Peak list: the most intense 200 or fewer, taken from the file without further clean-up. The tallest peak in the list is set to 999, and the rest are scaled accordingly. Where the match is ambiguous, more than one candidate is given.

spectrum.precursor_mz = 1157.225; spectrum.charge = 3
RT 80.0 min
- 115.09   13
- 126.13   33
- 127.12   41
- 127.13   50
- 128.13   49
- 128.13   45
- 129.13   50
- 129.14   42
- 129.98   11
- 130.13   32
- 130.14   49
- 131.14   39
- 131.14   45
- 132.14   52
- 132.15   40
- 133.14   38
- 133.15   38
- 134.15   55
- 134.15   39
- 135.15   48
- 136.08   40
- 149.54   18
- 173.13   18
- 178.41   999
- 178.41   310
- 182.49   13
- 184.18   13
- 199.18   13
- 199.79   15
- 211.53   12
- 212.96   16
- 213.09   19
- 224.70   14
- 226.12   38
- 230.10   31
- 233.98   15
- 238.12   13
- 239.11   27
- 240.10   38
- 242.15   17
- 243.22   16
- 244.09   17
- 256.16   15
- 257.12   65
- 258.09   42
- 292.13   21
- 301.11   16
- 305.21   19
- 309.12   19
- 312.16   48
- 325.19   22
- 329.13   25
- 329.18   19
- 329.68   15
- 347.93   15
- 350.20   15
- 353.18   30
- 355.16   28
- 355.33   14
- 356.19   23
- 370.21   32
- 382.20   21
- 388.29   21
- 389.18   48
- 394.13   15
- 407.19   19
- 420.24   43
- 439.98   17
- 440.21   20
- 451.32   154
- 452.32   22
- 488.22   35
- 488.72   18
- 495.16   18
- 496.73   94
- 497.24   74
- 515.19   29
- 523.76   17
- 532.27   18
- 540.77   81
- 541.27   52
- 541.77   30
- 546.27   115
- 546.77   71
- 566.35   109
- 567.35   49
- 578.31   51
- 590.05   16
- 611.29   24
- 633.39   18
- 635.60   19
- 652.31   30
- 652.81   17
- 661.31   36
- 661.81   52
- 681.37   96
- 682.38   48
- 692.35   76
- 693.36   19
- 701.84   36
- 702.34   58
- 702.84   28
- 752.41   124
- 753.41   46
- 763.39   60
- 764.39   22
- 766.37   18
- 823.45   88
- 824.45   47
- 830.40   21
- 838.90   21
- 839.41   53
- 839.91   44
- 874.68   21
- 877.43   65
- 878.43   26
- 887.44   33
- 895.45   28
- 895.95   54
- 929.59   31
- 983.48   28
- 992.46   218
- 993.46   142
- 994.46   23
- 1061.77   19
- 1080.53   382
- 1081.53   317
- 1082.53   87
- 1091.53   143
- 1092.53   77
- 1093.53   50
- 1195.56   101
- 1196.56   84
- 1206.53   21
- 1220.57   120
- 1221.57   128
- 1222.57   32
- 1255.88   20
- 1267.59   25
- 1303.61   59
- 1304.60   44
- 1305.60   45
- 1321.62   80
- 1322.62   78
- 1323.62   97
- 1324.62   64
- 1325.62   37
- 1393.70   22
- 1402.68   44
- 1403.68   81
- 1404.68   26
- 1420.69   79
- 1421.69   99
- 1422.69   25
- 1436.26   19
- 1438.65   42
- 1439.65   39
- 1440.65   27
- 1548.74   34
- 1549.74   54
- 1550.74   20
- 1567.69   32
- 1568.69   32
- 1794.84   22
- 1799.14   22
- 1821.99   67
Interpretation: (tmtpro)-DSANANDVETVQQLLEDGADPC(cam)AADDK(tmtpro) (very strong)
Elemental formula: C130[13C]14H231N35[15N]4O57S
Calculated mass: 3468.6448 Da
Cleavages seen: 22 of 26
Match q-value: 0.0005
Source protein: Ankyrin repeat domain-containing protein 54 (ANKRD54, Q6NXT1)
Position in protein: 116-142
Protein's organism: Homo sapiens
Precursor neutral mass: 3468.653 Da
Order not fixed by the main ion series: S2-A3, Q13-L15, G18-A19
Annotation: y7 = 1080.53, y7 M+1 = 1081.53, b7 = 992.46, y1 = 451.32, b8 = 1091.53, b7 M+1 = 993.46, b9 M+1 = 1221.57, y4 = 752.41, b9 = 1220.57, y2 = 566.35, y8 = 1195.56, b11 M+1 = 1421.69, y10 = 1323.62, y3 = 681.37, y5 = 823.45, y7 M+2 = 1082.53, y8 M+1 = 1196.56, y7++ = 540.77, b10 = 1321.62, b11 = 1420.69, b10 M+1 = 1322.62, b8 M+1 = 1092.53, b4 = 692.35, internal QQ = 257.12, b6 = 877.43, y10 M+1 = 1324.62, b5 = 763.39, b10-H2O = 1303.61, reporter ion = 134.15, b12 M+1 = 1549.74, reporter ion = 132.14, y7++ M+1 = 541.27, b3 = 578.31, b8 M+2 = 1093.53, reporter ion = 129.13, reporter ion = 127.13, y2 M+1 = 567.35, reporter ion = 128.13, reporter ion = 130.14, y3 M+1 = 682.38, reporter ion = 135.15, y5 M+1 = 824.45, y4 M+1 = 753.41, reporter ion = 128.13, reporter ion = 131.14, y10-H2O = 1305.60, b11-H2O = 1402.68, b10-H2O M+1 = 1304.60, b1 = 420.24, internal PC(cam) = 258.09, reporter ion = 129.14, y11 = 1438.65, reporter ion = 127.12, reporter ion = 132.15, reporter ion = 131.14, reporter ion = 134.15, y11 M+1 = 1439.65, reporter ion = 133.15, reporter ion = 133.14, y10 M+2 = 1325.62, b12 = 1548.74, reporter ion = 126.13, reporter ion = 130.13, b9 M+2 = 1222.57, y12 M+1 = 1568.69, internal QQL = 370.21, y12 = 1567.69, internal PC(cam)-CO = 230.10, y7++ M+2 = 541.77, internal PC(cam)AAD = 515.19, y6 = 983.48, y11 M+2 = 1440.65, b6 M+1 = 878.43, internal PC(cam)A = 329.13, b11 M+2 = 1422.69, b7 M+2 = 994.46, internal VQQ = 356.19, y1 M+1 = 452.32, b5 M+1 = 764.39, b12 M+2 = 1550.74, internal TVQ = 329.18, internal DP = 213.09, b4 M+1 = 693.36, whole tag = 305.21, internal DGA = 244.09, internal QL = 242.15, internal AND = 301.11

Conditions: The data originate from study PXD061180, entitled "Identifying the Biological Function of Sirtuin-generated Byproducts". Sample: Homo sapiens. Sample conditions: strain: HCT116; material: cell lysate; extract: soluble fraction after 48-58 °C heat gradient; multiplexed treatments: water control, O-acetyl-ADP-ribose, ADP-ribose, nicotinamide, NAD, AMP (1 mM each). The proteins had been digested by trypsin. Note that the data were acquired on Orbitrap Fusion Lumos with HCD fragmentation.